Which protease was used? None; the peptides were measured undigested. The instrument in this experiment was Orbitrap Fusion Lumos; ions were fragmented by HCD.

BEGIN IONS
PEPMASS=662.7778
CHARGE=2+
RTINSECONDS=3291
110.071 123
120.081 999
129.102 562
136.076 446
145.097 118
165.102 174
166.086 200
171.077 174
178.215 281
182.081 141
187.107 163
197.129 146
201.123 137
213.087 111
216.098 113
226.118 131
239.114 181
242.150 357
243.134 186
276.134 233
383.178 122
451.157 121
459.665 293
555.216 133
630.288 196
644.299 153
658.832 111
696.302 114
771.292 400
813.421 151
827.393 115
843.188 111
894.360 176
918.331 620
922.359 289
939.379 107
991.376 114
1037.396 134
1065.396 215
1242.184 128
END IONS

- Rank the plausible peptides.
  THDSNTDM(ox)FQI - confident, 99%

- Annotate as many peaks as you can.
  239.11 b2
555.22 b5
771.29 b7
918.33 b8
459.67 b8++
1065.40 b9
242.15 y2-H2O
243.13 y2-NH3
451.16 b8-NH3++
1037.40 a9
110.07 immonium H
120.08 immonium F

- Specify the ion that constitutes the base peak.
  m/z 120.081, ion immonium F, the immonium ion of phenylalanine.

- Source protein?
  E3 ubiquitin-protein ligase pellino homolog 1 (PELI1, Q96FA3), residues 92 to 102.

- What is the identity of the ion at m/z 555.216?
  m/z 555.216: b5, the first 5 residues (THDSN), charge 1+.

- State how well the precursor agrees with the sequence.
  The calculated value is m/z 662.7773, and the resulting error is +0.7 ppm.